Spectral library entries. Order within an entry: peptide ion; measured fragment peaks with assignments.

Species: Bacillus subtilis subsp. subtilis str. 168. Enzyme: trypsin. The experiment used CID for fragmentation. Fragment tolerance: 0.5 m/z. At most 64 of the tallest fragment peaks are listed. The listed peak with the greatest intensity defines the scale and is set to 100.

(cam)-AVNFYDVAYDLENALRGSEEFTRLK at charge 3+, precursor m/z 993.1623
1376.1   100.00% y23^2,
1376.8   44.73%,
1245.5   37.67% y21^2,
1319.1   25.88% y22^2,
1164.0   23.93% y20^2,
1056.9   22.50% y18^2,
1106.4   14.75% y19^2,
1367.4   14.09%,
1021.4   13.51% y17^2,
1246.3   11.06%,
1319.9   9.22%,
918.1   7.40%,
1188.0   7.00%,
882.3   6.63% y15^2,
1164.8   6.38%,
1103.0   6.34%,
1431.7   6.00%,
1298.1   5.93%,
939.7   5.53% y16^2,
1057.6   4.46%,
1298.9   4.30%,
950.6   4.14%,
767.5   4.12% b6,
489.3   4.10% b4,
1426.4   4.02%,
1188.9   3.77%,
917.3   3.63%,
1425.7   3.58%,
761.4   3.40%,
1368.4   3.30%,
925.9   3.01%,
975.6   3.01%,
1107.2   2.93%,
971.3   2.79%,
961.8   2.77%,
978.0   2.76%,
1354.6   2.67%,
1236.2   2.65%,
1416.5   2.56%,
949.4   2.42%,
1312.0   2.40%,
962.9   2.33%,
1170.0   2.30%,
1059.4   2.26%,
958.4   2.24%,
1099.8   2.23%,
978.7   2.22%,
1269.5   2.21%,
972.3   2.18%,
1311.1   2.17%,
866.6   2.16% b7,
1430.7   2.15%,
342.2   2.13% b3,
652.4   2.05% b5,
1182.0   2.05%,
937.5   1.92% b8,
1324.4   1.90%,
945.2   1.89%,
953.8   1.85%,
1303.6   1.81%,
1355.7   1.78%,
1042.6   1.77%,
1162.3   1.72%,
1217.9   1.70%
Probability: 0.90

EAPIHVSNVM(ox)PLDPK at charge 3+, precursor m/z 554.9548
632.5   100.00%,
731.6   79.88%,
538.8   55.08% b10-H2O^2,
548.0   53.81% b10^2,
929.6   50.54% y8,
569.4   44.73% y5,
366.4   42.65%,
633.5   40.36%,
757.7   40.04%,
545.4   39.94%,
416.1   35.38%,
830.5   35.23%,
732.5   31.13%,
542.3   30.20%,
778.1   25.73%,
466.5   25.44%,
465.4   23.88% y8^2 or b9-H2O^2,
710.5   19.96% b13^2,
701.4   19.49%,
456.4   18.52%,
812.4   17.65%,
911.5   17.61%,
406.8   16.78%,
930.5   16.75% y8+i,
729.5   16.67%,
316.8   16.52%,
511.3   16.39%,
451.3   16.06%,
766.6   15.97%,
447.4   15.77%,
543.3   15.52%,
716.5   15.33% y6,
834.8   14.20%,
713.8   13.82%,
831.5   13.29%,
244.2   12.85% y2,
645.6   12.73%,
614.5   12.59%,
546.4   12.19%,
714.6   11.61%,
672.2   11.05%,
527.6   10.98%,
748.7   10.98%,
580.5   10.73%,
715.8   10.72%,
442.5   10.06%,
483.3   9.97%,
634.5   9.80%,
1076.7   9.73%,
539.8   9.70%,
530.2   9.64% b5-H2O,
476.4   9.62%,
730.6   9.19%,
451.9   9.09%,
515.1   8.83%,
758.6   8.42%,
912.6   8.36%,
711.5   8.32%,
417.1   8.07%,
505.9   8.02%,
733.6   7.99%,
500.1   7.97%,
813.5   7.57%,
749.4   7.42%
Probability: 0.99

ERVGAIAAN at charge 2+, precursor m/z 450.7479
768.5   100.00% b8,
442.0   70.12% precursor-H2O^2,
697.4   46.83% b7,
626.4   45.39% b6,
750.5   32.15% b8-H2O,
384.8   27.34% b8^2,
275.1   24.87% y3,
441.1   24.46%,
608.4   20.81% b6-H2O,
769.4   18.97% b8+i,
567.5   18.37%,
204.1   16.32% y2,
133.1   14.99% y1,
679.4   14.01% b7-H2O,
646.4   12.23%,
513.3   11.49% b5,
433.4   10.30%,
187.0   9.31% y2-NH3,
370.9   9.05%,
432.5   8.83%,
438.6   7.69%,
551.5   7.67%,
615.4   7.47% y7,
388.4   7.01%,
375.8   6.97%,
341.5   6.75%,
442.8   6.07%,
237.2   6.00%,
751.5   5.85%,
436.7   5.35%,
685.4   5.22%,
698.4   4.80% b7+i,
647.3   4.69%,
286.2   4.35% b2,
340.3   4.27%,
681.5   4.15%,
609.5   4.13%,
439.6   4.08%,
558.5   4.03%,
424.4   3.97%,
349.2   3.70%,
337.0   3.64%,
655.5   3.59%,
552.5   3.51%,
351.4   3.49%,
537.2   3.29%,
258.2   3.28%,
399.9   3.26%,
627.3   3.26% b6+i,
568.5   3.17%,
380.0   3.12%,
254.2   3.04%,
569.4   2.98%,
444.1   2.93%,
155.2   2.92%,
421.4   2.89%,
215.1   2.88%,
680.5   2.87%,
495.4   2.82% b5-H2O,
514.3   2.77% b5+i,
690.4   2.75%,
571.3   2.54%,
544.6   2.53%,
437.3   2.52%
Probability: 0.99

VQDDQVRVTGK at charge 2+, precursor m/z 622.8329
518.4   100.00%,
614.1   84.47% precursor-H2O^2,
605.4   82.76%,
565.6   68.41%,
1017.6   62.01% y9,
613.0   56.84%,
573.3   45.09% y10^2,
564.7   44.78%,
787.6   40.14% y7,
1041.7   36.79% b9,
902.7   32.42% y8,
560.4   30.81% y5,
578.8   29.66%,
1018.6   27.27% y9+i,
587.7   26.22%,
604.1   25.61%,
509.5   23.56% y9^2,
600.9   22.66%,
614.9   21.89%,
940.7   21.04% b8,
451.8   20.03%,
1042.7   19.81% b9+i,
419.3   19.75%,
458.2   19.49% b4,
659.6   18.12% y6,
490.4   17.81%,
342.1   17.76%,
1098.7   17.53% b10,
574.1   17.42%,
788.6   16.80% y7+i,
871.6   16.22%,
586.4   15.94% b5,
228.1   15.54%,
941.6   13.66% b8+i,
970.6   13.65%,
204.2   13.04% y2,
305.2   12.61% y3,
1000.6   12.30% y9-NH3,
500.5   12.23%,
569.5   12.10%,
561.5   11.79% y5+i,
537.0   11.46%,
449.4   11.44%,
841.5   10.94% b7,
999.7   10.78% y9-H2O,
971.5   10.69%,
555.6   10.61%,
558.6   10.57%,
592.0   10.51%,
343.3   10.44% b3,
404.1   10.29%,
275.2   10.26%,
903.7   10.08% y8+i,
912.5   9.95%,
596.6   9.92%,
506.0   9.67%,
685.4   9.56% b6,
1116.7   8.91%,
556.5   8.72%,
872.4   8.43%,
475.6   8.36%,
579.6   8.23%,
577.1   8.20%,
374.3   7.87%
Probability: 0.99